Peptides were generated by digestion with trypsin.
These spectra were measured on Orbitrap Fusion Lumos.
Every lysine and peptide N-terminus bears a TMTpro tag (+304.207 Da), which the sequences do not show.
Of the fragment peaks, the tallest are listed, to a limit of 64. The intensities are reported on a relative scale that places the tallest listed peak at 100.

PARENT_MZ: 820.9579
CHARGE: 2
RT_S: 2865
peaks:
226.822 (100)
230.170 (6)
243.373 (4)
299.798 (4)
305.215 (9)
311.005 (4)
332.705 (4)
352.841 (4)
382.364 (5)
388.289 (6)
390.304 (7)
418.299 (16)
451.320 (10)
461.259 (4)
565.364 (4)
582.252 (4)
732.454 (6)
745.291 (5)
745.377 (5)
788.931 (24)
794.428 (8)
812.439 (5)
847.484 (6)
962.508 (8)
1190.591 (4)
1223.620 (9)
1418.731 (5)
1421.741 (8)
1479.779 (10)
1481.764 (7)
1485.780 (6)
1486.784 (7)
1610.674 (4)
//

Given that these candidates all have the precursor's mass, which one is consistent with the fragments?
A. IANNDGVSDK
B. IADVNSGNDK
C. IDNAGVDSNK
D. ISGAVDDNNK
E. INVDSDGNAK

The answer is D. Matched b and y fragment ions: 4 for A, 4 for B, 5 for C, 9 for D and 4 for E.

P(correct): 99%
Fragment ions: cleaved tag 305.215, a1 390.304, b1 418.299, y1 451.320, y2 565.364, b5 732.454, y4 794.428, precursor-NH3++ 812.439, b6 847.484, b7 962.508, b9 1190.591, y9 1223.620